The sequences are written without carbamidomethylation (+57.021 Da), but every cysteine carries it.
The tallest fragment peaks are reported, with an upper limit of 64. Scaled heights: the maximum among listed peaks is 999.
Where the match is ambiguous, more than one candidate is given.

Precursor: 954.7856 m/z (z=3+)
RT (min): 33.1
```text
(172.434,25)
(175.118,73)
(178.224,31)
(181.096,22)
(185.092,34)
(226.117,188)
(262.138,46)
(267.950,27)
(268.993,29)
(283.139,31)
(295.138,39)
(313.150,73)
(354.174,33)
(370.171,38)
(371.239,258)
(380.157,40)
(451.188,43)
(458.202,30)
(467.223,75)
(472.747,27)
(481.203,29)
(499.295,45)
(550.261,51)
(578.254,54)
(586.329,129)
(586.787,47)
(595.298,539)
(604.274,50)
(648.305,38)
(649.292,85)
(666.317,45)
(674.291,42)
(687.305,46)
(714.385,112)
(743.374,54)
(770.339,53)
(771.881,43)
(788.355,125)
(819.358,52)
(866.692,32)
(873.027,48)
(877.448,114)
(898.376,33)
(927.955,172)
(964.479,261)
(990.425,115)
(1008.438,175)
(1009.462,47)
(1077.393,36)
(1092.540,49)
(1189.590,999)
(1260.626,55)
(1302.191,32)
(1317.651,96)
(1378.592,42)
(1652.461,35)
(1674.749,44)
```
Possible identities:
- GYPSGPQTGYPTNGPAGAPQSYQSQPVR (confident, 99%)
Elemental formula: C125H184N36O42 | Theoretical neutral mass: 2861.3369 Da | Precursor error: -0.7 ppm | Bonds covered: 16 of 27 | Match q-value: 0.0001 | Measured neutral mass: 2861.335 Da | Order taken from the database: G1-Q7, G9-Y10, P11-N13, P15-A16, P26-V27
Identified fragments:
y10	1189.59
y10++	595.30
y8	964.48
y3	371.24
PQ internal	226.12
b10	1008.44
y18++	927.96
y5	586.33
b8	788.36
b10-H2O	990.43
y7	877.45
y6	714.39
y12	1317.65
PSGPQ internal	467.22
PTN internal	313.15
y1	175.12
y11	1260.63
y14++	743.37
b8-H2O	770.34
y9	1092.54
y10-NH3++	586.79
b7	687.31
y4	499.30
y15++	771.88
PTN-H2O internal	295.14
SGPQ internal	370.17
PS internal	185.09
GAPQ internal	354.17
GPQ internal	283.14

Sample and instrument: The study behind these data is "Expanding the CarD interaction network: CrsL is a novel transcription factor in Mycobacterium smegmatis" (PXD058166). Sample organism: Mycolicibacterium smegmatis. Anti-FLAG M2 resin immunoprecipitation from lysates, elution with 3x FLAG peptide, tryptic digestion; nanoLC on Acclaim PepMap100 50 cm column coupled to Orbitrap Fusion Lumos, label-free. Sample details: material: cells; genotype: ApeB-FLAG; treatment: anhydrotetracycline induction; dose: 10 ng/mL anhydrotetracycline; time: stationary phase (24 h); medium: Middlebrook 7H9 with 0.2% glycerol and 0.05% Tween 80; extract: anti-FLAG immunoprecipitation eluate. The protein sample was treated with trypsin for digestion. MS instrument: Orbitrap Fusion Lumos | fragmentation: HCD.